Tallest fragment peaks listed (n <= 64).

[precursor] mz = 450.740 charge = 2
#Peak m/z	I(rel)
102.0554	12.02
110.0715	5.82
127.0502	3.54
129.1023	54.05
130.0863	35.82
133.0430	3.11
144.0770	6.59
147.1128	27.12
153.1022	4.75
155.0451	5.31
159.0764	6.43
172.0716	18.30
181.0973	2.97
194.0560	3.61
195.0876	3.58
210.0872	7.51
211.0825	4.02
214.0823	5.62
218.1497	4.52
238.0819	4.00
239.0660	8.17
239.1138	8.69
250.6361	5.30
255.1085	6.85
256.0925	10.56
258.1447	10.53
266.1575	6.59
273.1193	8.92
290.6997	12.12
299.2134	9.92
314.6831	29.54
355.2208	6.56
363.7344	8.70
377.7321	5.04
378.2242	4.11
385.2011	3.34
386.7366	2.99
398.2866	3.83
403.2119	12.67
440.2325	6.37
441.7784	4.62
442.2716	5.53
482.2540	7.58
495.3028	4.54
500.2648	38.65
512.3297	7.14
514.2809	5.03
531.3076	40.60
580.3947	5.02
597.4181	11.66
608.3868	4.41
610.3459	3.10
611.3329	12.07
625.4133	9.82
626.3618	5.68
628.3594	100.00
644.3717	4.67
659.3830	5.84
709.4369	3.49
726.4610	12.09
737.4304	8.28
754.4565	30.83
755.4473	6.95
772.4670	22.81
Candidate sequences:
  NGTPPMRK - 98%
Mods: none | Molecular formula: C37H65N13O11S | Intensity explained: 51% | Cleavages seen: 4 of 7 | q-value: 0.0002 | Protein match: Splicing factor 3B subunit 1 (Sf3b1, Q99NB9) | Residues: 506-513 | Observed mass: 899.465 Da | Order taken from the database: N1-G2, P5-R7
Fragment annotation: y1-H2O 129.1023, y1-NH3 130.0863, a2 144.0770, y1 147.1128, b2-NH3 155.0451, internal GT 159.0764, b2 172.0716, b3-H2O 255.1085, b3-NH3 256.0925, y4 2+ 266.1575, b3 273.1193, y5 2+ 314.6831, y7-NH3 2+ 385.2011, internal PPMR 482.2540, y4-NH3 514.2809, y4 531.3076, y5-NH3 611.3329, y5 628.3594

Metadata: The sample was sourced from Mus musculus. Recorded for this sample: fraction: SAX fraction pH 11. Digestion enzyme: trypsin. Which fragmentation method? HCD.